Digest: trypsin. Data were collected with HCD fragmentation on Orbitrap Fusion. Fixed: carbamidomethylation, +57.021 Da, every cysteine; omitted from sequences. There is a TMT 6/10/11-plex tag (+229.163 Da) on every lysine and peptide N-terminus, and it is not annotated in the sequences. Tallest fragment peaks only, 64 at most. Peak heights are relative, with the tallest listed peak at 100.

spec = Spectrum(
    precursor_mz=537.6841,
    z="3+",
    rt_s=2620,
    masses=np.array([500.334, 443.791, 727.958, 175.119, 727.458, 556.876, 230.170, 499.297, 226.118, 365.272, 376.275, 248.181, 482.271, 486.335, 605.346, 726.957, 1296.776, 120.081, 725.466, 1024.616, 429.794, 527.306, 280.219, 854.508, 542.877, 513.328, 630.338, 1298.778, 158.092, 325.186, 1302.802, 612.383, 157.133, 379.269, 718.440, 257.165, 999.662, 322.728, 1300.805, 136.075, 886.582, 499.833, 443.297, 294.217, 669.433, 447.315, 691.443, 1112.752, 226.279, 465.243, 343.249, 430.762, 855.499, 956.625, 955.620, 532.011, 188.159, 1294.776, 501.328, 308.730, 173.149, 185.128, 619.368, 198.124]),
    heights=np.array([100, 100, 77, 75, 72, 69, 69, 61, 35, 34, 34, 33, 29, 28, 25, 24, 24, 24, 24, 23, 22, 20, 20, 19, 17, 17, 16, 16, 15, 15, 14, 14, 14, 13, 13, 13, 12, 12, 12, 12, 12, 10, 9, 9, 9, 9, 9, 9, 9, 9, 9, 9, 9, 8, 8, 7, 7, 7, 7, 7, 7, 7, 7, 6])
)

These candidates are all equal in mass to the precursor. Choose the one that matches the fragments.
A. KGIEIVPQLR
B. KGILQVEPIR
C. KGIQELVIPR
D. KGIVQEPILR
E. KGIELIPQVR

Answer: E
b and y ions with a match: 13 for A, 7 for B, 7 for C, 6 for D and 16 for E.

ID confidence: 99%
Identified fragments: 175.119: y1+ +R, 499.297: y4+ +PQV, 612.383: y5+ +I, 725.466: y6+ +L, 854.508: y7+ +E, 1024.616: y9+ +GI, 294.217: b1++ +K, 322.728: b2++ +G, 379.269: b3++ +I, 886.582: b4+ +E, 443.791: b4++, 999.662: b5+ +L, 500.334: b5++, 1112.752: b6+ +I, 556.876: b6++, 669.433: b8++ +PQ, 158.092: y1-NH3+, 482.271: y4-NH3+, 532.011: prec-NH3+++, 198.124: internal-PQ-CO, 226.118: internal-PQ, 325.186: internal-PQV, 230.170: intact tag